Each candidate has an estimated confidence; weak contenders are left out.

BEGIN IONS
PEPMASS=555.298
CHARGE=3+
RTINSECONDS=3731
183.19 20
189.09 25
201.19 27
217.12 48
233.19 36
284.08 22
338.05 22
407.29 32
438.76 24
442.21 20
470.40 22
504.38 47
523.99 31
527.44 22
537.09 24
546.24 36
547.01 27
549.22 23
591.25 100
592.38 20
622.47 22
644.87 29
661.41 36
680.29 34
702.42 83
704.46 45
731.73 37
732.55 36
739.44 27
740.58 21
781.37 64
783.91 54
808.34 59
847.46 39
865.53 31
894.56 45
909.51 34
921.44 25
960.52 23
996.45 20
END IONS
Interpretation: LGLQYSQGLISGSNAR
How sure: 0.90
Elemental formula: C71H118N22O24; Calculated monoisotopic mass: 1662.8689 Da; Cleavages seen: 5 of 15; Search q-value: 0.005; Protein: Translation initiation factor eIF2B subunit delta (Eif2b4, Q61749); Observed mass: 1662.872 Da; Residues the ladder does not order: L1-L3, Q4-G8, G12-R16
Assignments:
y6 591.25
y5 504.38
y7 704.46
b8 847.46
b9 960.52
b3 284.08
y6 iso1 592.38

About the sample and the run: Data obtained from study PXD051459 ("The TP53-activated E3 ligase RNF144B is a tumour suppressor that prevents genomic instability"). Taxon: Mus musculus. Recorded for this sample: material: oncogene-expressing (E1A, HRas G12V) mouse embryonic fibroblasts; genotype: control shRNA (Renilla); medium: DMEM with 10% FBS. Peptides were generated by digestion with trypsin. The measurements used Orbitrap Eclipse as the mass spectrometer and HCD for fragmentation. MS2 resolution: low (0.5 m/z tolerance).